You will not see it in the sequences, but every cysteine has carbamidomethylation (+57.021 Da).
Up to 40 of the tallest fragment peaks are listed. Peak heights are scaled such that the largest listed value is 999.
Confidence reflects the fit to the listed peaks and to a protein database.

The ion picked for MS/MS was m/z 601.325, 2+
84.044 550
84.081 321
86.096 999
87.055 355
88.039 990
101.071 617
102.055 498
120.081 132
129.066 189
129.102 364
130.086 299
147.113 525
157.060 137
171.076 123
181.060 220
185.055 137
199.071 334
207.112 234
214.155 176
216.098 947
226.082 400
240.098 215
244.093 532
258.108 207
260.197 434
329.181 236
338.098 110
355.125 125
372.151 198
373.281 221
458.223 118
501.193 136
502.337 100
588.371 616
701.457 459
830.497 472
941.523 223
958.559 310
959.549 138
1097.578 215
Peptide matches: {"NEQEISQILK": "99%"}
Mods: none
Chemical formula: C51H88N14O19
Theoretical neutral mass: 1200.6350 Da
Matched intensity: 76%
Bonds covered: 7 of 9
Observed mass: 1200.635 Da
Residues the ladder does not order: N1-E2, S6-Q7
Fragment annotation:
  147.113 y1
  260.197 y2
  373.281 y3
  588.371 y5
  701.457 y6
  830.497 y7
  958.559 y8
  244.093 b2
  372.151 b3
  501.193 b4
  129.102 y1-H2O
  130.086 y1-NH3
  941.523 y8-NH3
  226.082 b2-H2O
  355.125 b3-NH3
  87.055 a1
  216.098 a2
  240.098 internal-EQ-H2O
  258.108 internal-EQ
  329.181 internal-ISQ
  458.223 internal-QEIS
  84.044 imm. E-H2O
  84.081 imm. K-NH3
  86.096 imm. L/I
  101.071 imm. Q
  102.055 imm. E

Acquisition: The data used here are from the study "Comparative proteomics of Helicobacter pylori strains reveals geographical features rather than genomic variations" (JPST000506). The sample: organism: Helicobacter pylori. Digested with trypsin.